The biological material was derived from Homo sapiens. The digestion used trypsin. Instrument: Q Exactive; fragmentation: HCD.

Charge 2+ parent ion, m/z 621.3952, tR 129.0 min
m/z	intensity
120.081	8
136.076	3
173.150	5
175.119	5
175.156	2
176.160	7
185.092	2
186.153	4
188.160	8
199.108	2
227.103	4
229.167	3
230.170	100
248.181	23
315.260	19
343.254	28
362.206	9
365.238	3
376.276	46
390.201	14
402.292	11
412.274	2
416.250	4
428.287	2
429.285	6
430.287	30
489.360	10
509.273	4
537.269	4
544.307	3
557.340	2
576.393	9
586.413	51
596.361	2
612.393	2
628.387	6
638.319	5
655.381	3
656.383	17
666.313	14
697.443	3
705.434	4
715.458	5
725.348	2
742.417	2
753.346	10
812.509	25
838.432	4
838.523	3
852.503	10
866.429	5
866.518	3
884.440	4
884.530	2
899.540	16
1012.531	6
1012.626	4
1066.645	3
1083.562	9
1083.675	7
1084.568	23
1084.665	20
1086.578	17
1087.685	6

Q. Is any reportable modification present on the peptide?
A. Yes: a TMT 6/10/11-plex tag on the N-terminus and a TMT 6/10/11-plex tag on K7.

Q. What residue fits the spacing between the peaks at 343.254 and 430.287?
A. The gap comes to 87.033. The residue that fits is serine (S), residue mass 87.032.

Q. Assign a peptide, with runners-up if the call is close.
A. [TMT6plex]-LSPEPLK[TMT6plex]
Chance of being right: 99%
Could also be: none

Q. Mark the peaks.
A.
m/z 230.170: tag ion
m/z 315.260: a1+
m/z 343.254: b1+
m/z 376.276: y1+
m/z 402.292: a2+
m/z 412.274: b2-H2O+
m/z 430.287: b2+
m/z 489.360: y2+
m/z 586.413: y3+
m/z 612.393: prec-H2O++
m/z 628.387: a4+
m/z 656.383: b4+
m/z 697.443: y4-H2O+
m/z 715.458: y4+
m/z 812.509: y5+
m/z 838.523: a6+
m/z 866.518: b6+
m/z 899.540: y6+

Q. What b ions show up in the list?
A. b1, b2, b4 and b6.

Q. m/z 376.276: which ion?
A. m/z 376.276, ion y1+, the last residue (K), charge 1+.

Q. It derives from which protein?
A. F-actin-uncapping protein LRRC16A (CARMIL1, Q5VZK9), residues 436 to 442.